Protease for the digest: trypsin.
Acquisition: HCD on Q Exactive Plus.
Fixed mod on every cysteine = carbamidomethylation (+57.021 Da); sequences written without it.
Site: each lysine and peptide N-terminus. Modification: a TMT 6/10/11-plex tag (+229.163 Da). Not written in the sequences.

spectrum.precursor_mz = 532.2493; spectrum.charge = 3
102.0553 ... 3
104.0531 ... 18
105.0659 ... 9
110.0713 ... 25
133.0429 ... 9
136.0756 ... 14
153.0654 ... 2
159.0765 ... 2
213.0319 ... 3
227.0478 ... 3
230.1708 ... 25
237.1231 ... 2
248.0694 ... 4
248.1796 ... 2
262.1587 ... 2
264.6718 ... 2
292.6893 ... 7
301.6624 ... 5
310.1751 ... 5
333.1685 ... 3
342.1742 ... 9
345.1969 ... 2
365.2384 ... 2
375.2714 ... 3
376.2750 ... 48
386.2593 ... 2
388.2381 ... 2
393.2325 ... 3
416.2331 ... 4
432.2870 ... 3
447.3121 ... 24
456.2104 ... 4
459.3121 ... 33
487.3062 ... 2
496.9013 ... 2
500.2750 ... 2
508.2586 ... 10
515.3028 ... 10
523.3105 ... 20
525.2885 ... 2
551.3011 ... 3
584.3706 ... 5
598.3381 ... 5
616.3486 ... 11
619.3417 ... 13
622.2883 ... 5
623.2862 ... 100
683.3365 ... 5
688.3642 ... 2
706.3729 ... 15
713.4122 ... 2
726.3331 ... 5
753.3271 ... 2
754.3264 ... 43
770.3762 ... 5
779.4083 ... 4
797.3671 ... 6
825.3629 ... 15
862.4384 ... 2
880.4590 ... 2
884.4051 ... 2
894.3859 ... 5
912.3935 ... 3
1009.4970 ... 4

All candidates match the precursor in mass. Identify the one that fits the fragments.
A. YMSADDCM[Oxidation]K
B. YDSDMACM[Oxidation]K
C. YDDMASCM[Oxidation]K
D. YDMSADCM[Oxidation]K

C, namely YDDMASCM[Oxidation]K. b and y ions matched in the spectrum: 8 for A, 8 for B, 12 for C and 10 for D.

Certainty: 0.99
Interpreted peaks: 104.05 is M immonium | 133.04 is C(cam) immonium | 136.08 is Y immonium | 159.08 is internal AS | 230.17 is intact tag | 248.07 is internal SC | 262.16 is y2^2 | 310.18 is y3-CH4SO^2 | 342.17 is y3^2 | 365.24 is a1 | 376.28 is y1 | 393.23 is b1 | 459.31 is y2-CH4SO | 508.26 is b2 | 523.31 is y2 | 619.34 is y3-CH4SO | 623.29 is b3 | 683.34 is y3 | 706.37 is y4-CH4SO | 726.33 is a4 | 754.33 is b4 | 770.38 is y4 | 797.37 is a5 | 825.36 is b5 | 884.41 is a6 | 894.39 is b6-H2O | 912.39 is b6
Looks chimeric with: DAVTYTEHAK (3+), giving 416.23 is b2 | 447.31 is y2 | 515.30 is b3 | 584.37 is y3 | 616.35 is b4 | 713.41 is y4 | 779.41 is b5 | 880.46 is b6 | 1009.50 is b7